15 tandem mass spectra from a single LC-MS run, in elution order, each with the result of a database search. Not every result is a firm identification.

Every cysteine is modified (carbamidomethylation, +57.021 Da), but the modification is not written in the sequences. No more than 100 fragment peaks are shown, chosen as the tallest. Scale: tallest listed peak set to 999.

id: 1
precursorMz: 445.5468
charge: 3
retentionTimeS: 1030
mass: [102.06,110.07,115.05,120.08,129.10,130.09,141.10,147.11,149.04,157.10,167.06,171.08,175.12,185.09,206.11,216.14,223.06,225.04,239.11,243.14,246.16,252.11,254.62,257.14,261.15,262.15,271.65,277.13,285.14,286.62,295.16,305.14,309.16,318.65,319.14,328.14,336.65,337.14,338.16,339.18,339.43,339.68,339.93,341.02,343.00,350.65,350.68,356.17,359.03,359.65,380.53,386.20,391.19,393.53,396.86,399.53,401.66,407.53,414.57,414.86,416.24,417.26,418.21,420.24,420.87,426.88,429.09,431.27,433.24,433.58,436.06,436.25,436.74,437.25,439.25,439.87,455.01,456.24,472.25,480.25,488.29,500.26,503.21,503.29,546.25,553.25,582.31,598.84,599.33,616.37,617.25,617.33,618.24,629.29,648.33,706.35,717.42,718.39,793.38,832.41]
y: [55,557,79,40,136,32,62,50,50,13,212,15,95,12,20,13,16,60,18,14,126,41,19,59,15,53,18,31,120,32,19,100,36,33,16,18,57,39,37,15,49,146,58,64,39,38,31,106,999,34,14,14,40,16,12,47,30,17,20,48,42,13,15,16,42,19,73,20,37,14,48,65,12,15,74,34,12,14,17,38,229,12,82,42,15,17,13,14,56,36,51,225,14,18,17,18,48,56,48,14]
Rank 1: HFAM(ox)NTEK(gg)AR - almost certain, 99%
Species: Mus musculus
Labelled peaks:
* 102.06 = imm E
* 110.07 = imm H
* 120.08 = imm F
* 175.12 = y1+
* 246.16 = y2+
* 252.11 = b4++
* 257.14 = a2+
* 285.14 = b2+
* 338.16 = b3-H2O+
* 350.65 = b6-H2O++
* 350.68 = y5-H2O++
* 356.17 = b3+
* 359.65 = b6++
* 439.87 = prec-NH3+++
* 488.29 = y3+
* 503.21 = b4+
* 553.25 = b5-CH4SO+
* 599.33 = y4-H2O+
* 617.25 = b5+
* 617.33 = y4+
* 718.39 = y5+
* 832.41 = y6+

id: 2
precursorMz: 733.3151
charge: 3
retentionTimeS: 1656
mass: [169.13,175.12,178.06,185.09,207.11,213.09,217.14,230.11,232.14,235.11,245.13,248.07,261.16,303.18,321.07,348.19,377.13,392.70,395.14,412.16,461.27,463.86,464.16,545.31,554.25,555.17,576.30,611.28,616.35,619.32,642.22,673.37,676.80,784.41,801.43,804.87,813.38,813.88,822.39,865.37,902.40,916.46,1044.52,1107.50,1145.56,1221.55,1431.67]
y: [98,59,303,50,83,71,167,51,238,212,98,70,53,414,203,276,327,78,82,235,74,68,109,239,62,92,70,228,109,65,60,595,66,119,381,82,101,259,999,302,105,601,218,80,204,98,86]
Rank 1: FSCCPDTGQTQDQGAK(gg)AGR - almost certain, 99%
Species: Mus musculus
Labelled peaks:
* 175.12 = y1+
* 185.09 = int. PD-CO
* 207.11 = a2+
* 213.09 = int. PD
* 230.11 = int. QT
* 232.14 = y2+
* 235.11 = b2+
* 248.07 = int. SC
* 303.18 = y3+
* 321.07 = int. CC
* 377.13 = b3-H2O+
* 392.70 = y7-NH3++
* 395.14 = b3+
* 545.31 = y4+
* 555.17 = b4+
* 616.35 = y5+
* 673.37 = y6+
* 784.41 = y7-NH3+
* 801.43 = y7+
* 813.38 = y15-H2O++
* 813.88 = y15-NH3++
* 822.39 = y15++
* 902.40 = y16++
* 916.46 = y8+
* 1044.52 = y9+
* 1145.56 = y10+

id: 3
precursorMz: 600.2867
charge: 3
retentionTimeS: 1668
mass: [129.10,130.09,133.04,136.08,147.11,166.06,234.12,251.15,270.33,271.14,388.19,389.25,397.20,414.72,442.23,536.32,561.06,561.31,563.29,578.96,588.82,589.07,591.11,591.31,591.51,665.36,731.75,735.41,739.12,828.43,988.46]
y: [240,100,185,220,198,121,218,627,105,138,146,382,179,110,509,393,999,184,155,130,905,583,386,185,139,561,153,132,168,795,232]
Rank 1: LHKDN(deam)TTCYEFK(gg)K - highly likely, 85%
Species: Mus musculus
Labelled peaks:
* 129.10 = y1-H2O+
* 130.09 = y1-NH3+
* 133.04 = imm C(cam)
* 136.08 = imm Y
* 147.11 = y1+
* 251.15 = b2+
* 389.25 = y2+
* 397.20 = b7-H2O++
* 414.72 = y5++
* 536.32 = y3+
* 665.36 = y4+
* 828.43 = y5+
* 988.46 = y6+

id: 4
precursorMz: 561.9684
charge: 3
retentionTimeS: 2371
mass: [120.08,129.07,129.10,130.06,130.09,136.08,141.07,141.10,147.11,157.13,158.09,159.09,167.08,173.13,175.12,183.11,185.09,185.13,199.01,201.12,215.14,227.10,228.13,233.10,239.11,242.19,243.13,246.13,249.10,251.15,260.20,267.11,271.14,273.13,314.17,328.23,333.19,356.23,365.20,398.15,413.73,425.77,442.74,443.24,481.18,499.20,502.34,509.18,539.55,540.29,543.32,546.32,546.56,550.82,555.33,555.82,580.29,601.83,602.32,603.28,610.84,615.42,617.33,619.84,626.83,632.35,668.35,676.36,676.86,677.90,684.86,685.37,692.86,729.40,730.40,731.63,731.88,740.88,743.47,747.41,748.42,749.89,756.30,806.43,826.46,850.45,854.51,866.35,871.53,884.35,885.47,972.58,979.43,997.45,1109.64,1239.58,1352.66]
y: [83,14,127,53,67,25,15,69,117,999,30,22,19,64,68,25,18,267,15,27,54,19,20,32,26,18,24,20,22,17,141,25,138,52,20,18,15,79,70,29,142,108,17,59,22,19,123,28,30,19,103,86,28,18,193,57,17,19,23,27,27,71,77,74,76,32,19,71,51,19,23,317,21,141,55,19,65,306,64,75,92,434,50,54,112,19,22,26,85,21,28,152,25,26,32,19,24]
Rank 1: ALEMEHTQQLK(gg)LK at M+1 - almost certain, 99%
Species: Mus musculus
Labelled peaks:
* 129.10 = y1-H2O+
* 130.09 = y1-NH3+
* 147.11 = y1+
* 157.13 = a2+
* 185.13 = b2+
* 215.14 = int. LE-CO
* 239.11 = int. HT
* 242.19 = y2-H2O+
* 243.13 = int. LE
* 249.10 = int. EH-H2O
* 260.20 = y2+
* 267.11 = int. EH
* 314.17 = b3+
* 328.23 = int. LK(gg)-CO
* 356.23 = int. LK(gg)
* 398.15 = int. MEH
* 499.20 = int. MEHT
* 502.34 = y3+
* 546.32 = y8-H2O++
* 555.33 = y8++
* 610.84 = y9-H2O++
* 615.42 = y4+
* 619.84 = y9++
* 676.36 = y10-H2O++
* 676.86 = y10-NH3++
* 685.37 = y10++
* 740.88 = y11-H2O++
* 743.47 = y5+
* 749.89 = y11++
* 806.43 = y12++
* 854.51 = y6-NH3+
* 871.53 = y6+
* 972.58 = y7+
* 1109.64 = y8+

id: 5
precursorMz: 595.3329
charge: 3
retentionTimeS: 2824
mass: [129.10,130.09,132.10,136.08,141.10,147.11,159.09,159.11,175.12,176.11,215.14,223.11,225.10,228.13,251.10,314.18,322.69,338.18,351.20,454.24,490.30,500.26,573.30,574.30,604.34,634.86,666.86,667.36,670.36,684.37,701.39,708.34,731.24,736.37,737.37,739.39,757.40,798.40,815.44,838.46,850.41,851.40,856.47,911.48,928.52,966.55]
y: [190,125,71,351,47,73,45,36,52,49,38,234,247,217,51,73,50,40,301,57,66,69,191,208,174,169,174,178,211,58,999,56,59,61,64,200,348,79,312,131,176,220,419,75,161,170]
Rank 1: K(gg)AWGISVLNPNK(gg)TK - more likely than not, 75%
Labelled peaks:
* 129.10 = y1-H2O+
* 130.09 = y1-NH3+
* 147.11 = y1+
* 159.09 = imm W
* 228.13 = int. LN
* 314.18 = b2+
* 351.20 = y5++
* 454.24 = int. PNK(gg)
* 490.30 = y3+
* 500.26 = b3+
* 604.34 = y4+
* 670.36 = b5+
* 684.37 = y5-NH3+
* 701.39 = y5+
* 739.39 = b6-H2O+
* 757.40 = b6+
* 798.40 = y6-NH3+
* 815.44 = y6+
* 838.46 = b7-H2O+
* 856.47 = b7+
* 911.48 = y7-NH3+
* 928.52 = y7+

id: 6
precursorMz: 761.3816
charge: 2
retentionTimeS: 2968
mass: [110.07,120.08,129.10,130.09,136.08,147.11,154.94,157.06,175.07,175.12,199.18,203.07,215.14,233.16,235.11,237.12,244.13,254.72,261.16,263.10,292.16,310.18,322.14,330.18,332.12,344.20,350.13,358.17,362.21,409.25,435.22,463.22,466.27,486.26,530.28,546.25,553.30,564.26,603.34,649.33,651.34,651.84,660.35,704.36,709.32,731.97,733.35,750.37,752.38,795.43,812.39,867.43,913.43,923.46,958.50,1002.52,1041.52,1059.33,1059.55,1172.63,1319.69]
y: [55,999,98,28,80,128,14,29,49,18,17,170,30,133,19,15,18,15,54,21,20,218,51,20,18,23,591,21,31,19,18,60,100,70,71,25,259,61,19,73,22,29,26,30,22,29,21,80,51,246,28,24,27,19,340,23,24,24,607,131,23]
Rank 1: SDFLTYK(gg)SGVYK - almost certain, 99%
Species: Mus musculus
Labelled peaks:
* 120.08 = imm F
* 129.10 = y1-H2O+
* 130.09 = y1-NH3+
* 136.08 = imm Y
* 147.11 = y1+
* 175.07 = a2+
* 203.07 = b2+
* 215.14 = int. LT
* 233.16 = int. FL-CO
* 235.11 = int. DF-CO
* 244.13 = int. SGV
* 261.16 = int. FL
* 263.10 = int. DF
* 292.16 = y2-H2O+
* 310.18 = y2+
* 322.14 = a3+
* 330.18 = int. K(gg)S
* 332.12 = b3-H2O+
* 344.20 = int. FLT-H2O
* 350.13 = b3+
* 362.21 = int. FLT
* 409.25 = y3+
* 435.22 = a4+
* 463.22 = b4+
* 466.27 = y4+
* 486.26 = int. K(gg)SGV
* 530.28 = y8++
* 546.25 = b5-H2O+
* 553.30 = y5+
* 564.26 = b5+
* 651.84 = y10-NH3++
* 660.35 = y10++
* 709.32 = b6-H2O+
* 752.38 = prec-H2O++
* 795.43 = y6+
* 958.50 = y7+
* 1059.55 = y8+
* 1172.63 = y9+
* 1319.69 = y10+

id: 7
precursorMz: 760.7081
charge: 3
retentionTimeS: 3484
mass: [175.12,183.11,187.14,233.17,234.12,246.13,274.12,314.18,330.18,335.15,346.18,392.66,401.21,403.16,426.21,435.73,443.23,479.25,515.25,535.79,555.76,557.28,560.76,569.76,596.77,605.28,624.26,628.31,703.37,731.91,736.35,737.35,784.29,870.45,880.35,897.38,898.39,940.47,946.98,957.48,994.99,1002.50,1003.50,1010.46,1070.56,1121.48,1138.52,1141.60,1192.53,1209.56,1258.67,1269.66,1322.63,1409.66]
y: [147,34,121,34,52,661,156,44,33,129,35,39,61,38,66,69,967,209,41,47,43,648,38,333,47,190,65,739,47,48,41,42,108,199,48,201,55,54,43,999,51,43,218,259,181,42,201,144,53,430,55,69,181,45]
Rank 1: CLEDEHLLQAISK(gg)ANPGNR at M+1 - highly likely, 90%
Species: Mus musculus
Labelled peaks:
* 175.12 = y1+
* 246.13 = a2+
* 274.12 = b2+
* 314.18 = int. K(gg)A
* 330.18 = int. SK(gg)
* 346.18 = y3+
* 392.66 = b6++
* 401.21 = int. SK(gg)A
* 403.16 = b3+
* 426.21 = y4-NH3+
* 435.73 = y7++
* 443.23 = y4+
* 479.25 = y8++
* 515.25 = int. SK(gg)AN
* 535.79 = y9++
* 557.28 = y5+
* 560.76 = b9-H2O++
* 569.76 = b9++
* 596.77 = b10-NH3++
* 605.28 = b10++
* 628.31 = y6+
* 784.29 = b6+
* 870.45 = y7+
* 897.38 = b7+
* 940.47 = y8-NH3+
* 957.48 = y8+
* 994.99 = y17-NH3++
* 1003.50 = y17++
* 1010.46 = b8+
* 1070.56 = y9+
* 1121.48 = b9-NH3+
* 1138.52 = b9+
* 1141.60 = y10+
* 1192.53 = b10-NH3+
* 1209.56 = b10+
* 1269.66 = y11+
* 1322.63 = b11+
* 1409.66 = b12+

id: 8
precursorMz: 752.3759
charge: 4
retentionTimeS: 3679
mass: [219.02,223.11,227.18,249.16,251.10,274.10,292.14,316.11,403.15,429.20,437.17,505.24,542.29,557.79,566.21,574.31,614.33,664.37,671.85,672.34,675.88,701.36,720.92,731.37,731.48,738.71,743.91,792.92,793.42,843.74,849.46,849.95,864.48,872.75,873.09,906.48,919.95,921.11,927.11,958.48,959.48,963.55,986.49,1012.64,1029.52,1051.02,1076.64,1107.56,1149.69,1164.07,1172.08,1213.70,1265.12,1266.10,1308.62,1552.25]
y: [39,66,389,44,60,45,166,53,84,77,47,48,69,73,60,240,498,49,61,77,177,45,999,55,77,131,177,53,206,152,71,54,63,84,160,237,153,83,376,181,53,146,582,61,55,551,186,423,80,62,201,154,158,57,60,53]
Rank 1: IIYSGEELECNLK(gg)DLRPATDYHVR at M+1 - almost certain, 99%
Species: Mus musculus
Labelled peaks:
* 223.11 = int. YS-CO
* 227.18 = b2+
* 251.10 = int. YS
* 274.10 = int. SGE
* 316.11 = int. GEE
* 403.15 = int. SGEE
* 429.20 = int. GEEL
* 437.17 = int. YSGE
* 557.79 = y9++
* 574.31 = y4+
* 614.33 = y10++
* 671.85 = y11++
* 672.34 = y11++ isotope
* 738.71 = y17+++
* 792.92 = y12++
* 843.74 = y20+++
* 849.46 = y13++
* 872.75 = y21+++
* 873.09 = y21+++ isotope
* 906.48 = y14++
* 927.11 = y22+++
* 958.48 = y8+
* 986.49 = y15++
* 1051.02 = y16++
* 1107.56 = y17++
* 1172.08 = y18++
* 1265.12 = y20++
* 1308.62 = y21++

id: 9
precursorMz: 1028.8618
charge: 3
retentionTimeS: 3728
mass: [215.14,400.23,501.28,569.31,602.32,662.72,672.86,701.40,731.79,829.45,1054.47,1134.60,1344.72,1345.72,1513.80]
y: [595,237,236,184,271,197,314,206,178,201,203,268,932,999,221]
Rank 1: EIESEEQNLVTK(gg)GPAPLGTFQVTTPQR at M+1 - highly likely, 90%
Species: Mus musculus
Labelled peaks:
* 215.14 = a2+
* 400.23 = y3+
* 501.28 = y4+
* 602.32 = y5+
* 672.86 = y12++
* 701.40 = y6+
* 829.45 = y7+
* 1054.47 = b9-H2O+
* 1134.60 = y10+
* 1344.72 = y12+
* 1345.72 = y12+ isotope

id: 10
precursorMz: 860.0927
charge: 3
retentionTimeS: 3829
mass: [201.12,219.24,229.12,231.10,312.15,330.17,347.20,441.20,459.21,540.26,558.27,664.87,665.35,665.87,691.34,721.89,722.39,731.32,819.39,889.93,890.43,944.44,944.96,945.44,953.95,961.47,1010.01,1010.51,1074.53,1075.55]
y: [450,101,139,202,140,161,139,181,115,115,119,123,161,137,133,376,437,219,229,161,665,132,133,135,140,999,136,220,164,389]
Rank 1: EVTEVLQEATCK(gg)IAAQQSETAR at M+2 - highly likely, 90%
Species: Mus musculus
Labelled peaks:
* 201.12 = a2+
* 229.12 = b2+
* 231.10 = int. TE
* 312.15 = b3-H2O+
* 330.17 = b3+
* 347.20 = y3+
* 441.20 = b4-H2O+
* 459.21 = b4+
* 540.26 = b5-H2O+
* 558.27 = b5+
* 691.34 = y6+
* 819.39 = y7+
* 890.43 = y8+
* 944.44 = y9-NH3+
* 945.44 = y9-NH3+ isotope
* 961.47 = y9+
* 1010.01 = y17++
* 1010.51 = y17++ isotope

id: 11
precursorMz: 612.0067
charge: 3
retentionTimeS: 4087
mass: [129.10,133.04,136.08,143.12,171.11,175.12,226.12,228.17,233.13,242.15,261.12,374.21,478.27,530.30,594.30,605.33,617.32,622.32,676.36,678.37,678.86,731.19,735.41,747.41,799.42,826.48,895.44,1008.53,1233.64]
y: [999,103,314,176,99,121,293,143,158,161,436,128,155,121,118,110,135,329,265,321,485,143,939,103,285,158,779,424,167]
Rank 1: VKPYLPQICGTVLW(kyn)R - highly likely, 85%
Species: Mus musculus
Labelled peaks:
* 133.04 = imm C(cam)
* 136.08 = imm Y
* 175.12 = y1+
* 226.12 = int. PQ
* 228.17 = b2+
* 233.13 = int. PY-CO
* 242.15 = int. QI
* 261.12 = int. PY
* 374.21 = int. PYL
* 478.27 = y3+
* 617.32 = y10++
* 678.86 = b12++
* 735.41 = y6+
* 826.48 = b7+
* 895.44 = y7+
* 1008.53 = y8+
* 1233.64 = y10+

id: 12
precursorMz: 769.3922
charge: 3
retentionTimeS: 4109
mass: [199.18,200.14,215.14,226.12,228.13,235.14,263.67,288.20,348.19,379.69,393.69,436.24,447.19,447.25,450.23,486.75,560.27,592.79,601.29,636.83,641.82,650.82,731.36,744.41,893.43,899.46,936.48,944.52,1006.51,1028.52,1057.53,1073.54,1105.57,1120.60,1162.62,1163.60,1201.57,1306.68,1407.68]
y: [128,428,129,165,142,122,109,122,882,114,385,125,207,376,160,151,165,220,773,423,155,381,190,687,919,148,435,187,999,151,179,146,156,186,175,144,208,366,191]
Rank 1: KVFNHCLTGSGVIDW(diox)LVSNK - highly likely, 85%
Species: Mus musculus
Labelled peaks:
* 215.14 = int. LT
* 348.19 = y3+
* 393.69 = b6++
* 447.25 = y4+
* 450.23 = b7++
* 560.27 = int. IDW(diox)L
* 592.79 = b11-NH3++
* 601.29 = b11++
* 641.82 = b12-H2O++
* 650.82 = b12++
* 893.43 = y7+
* 899.46 = b7+
* 1006.51 = y8+
* 1057.53 = b9+
* 1105.57 = y9+
* 1162.62 = y10+
* 1201.57 = b11+
* 1306.68 = y12+

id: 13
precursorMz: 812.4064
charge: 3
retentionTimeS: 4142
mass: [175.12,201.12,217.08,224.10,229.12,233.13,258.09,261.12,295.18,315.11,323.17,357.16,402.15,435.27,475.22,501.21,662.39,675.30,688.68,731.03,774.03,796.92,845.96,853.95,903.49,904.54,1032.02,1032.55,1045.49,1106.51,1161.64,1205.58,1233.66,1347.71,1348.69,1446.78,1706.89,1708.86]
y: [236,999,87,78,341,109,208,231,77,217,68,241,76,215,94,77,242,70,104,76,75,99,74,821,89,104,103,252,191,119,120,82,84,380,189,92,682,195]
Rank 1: N(deam)LSGPCVPYVDAEQK(gg)NLFLR - highly likely, 90%
Species: Mus musculus
Labelled peaks:
* 175.12 = y1+
* 201.12 = a2+
* 229.12 = b2+
* 233.13 = int. PY-CO
* 258.09 = int. PC
* 261.12 = int. PY
* 315.11 = int. GPC
* 357.16 = int. PCV
* 402.15 = int. SGPC
* 435.27 = y3+
* 475.22 = int. PYVD
* 662.39 = y5+
* 675.30 = int. PYVDAE
* 796.92 = y12-NH3++
* 853.95 = y13++
* 903.49 = y14++
* 904.54 = y6+
* 1032.02 = y16++
* 1161.64 = y8+
* 1347.71 = y10+
* 1446.78 = y11+
* 1706.89 = y13+

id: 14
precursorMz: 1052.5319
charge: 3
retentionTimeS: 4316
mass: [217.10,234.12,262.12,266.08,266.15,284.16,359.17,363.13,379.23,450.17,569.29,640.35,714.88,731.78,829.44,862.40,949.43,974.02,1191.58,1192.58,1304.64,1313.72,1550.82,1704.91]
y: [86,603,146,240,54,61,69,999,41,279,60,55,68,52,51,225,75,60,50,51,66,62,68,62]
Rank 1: NFPVSIPVHPTNSALNYLK(gg)SPITTSPSC - highly likely, 90%
Species: Mus musculus
Labelled peaks:
* 234.12 = a2+
* 262.12 = b2+
* 266.08 = y2+
* 266.15 = int. PVS-H2O
* 284.16 = int. PVS
* 359.17 = b3+
* 363.13 = y3+
* 450.17 = y4+
* 640.35 = b6-H2O+
* 862.40 = y8+
* 949.43 = y9+
* 1192.58 = y21-NH3++
* 1304.64 = y11+

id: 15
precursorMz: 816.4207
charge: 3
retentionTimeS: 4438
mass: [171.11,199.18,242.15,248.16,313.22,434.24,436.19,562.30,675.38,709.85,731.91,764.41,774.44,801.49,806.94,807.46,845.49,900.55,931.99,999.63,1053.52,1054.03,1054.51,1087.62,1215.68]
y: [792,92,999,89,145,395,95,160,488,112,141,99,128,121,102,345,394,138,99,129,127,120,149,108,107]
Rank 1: LGAVDESLSEETQK(gg)AVLQWTK at M+1 - almost certain, 99%
Species: Mus musculus
Labelled peaks:
* 171.11 = b2+
* 242.15 = b3+
* 248.16 = y2+
* 434.24 = y3+
* 562.30 = y4+
* 675.38 = y5+
* 774.44 = y6+
* 845.49 = y7+
* 1053.52 = y17++
* 1087.62 = y8+
* 1215.68 = y9+

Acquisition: Sample: Mus musculus. Sample conditions: material: macrophages; treatment: vehicle (PBS); extract: K-ε-GG ubiquitin remnant peptide enrichment. The digest was prepared with trypsin. Which instrument and fragmentation? Q Exactive and HCD.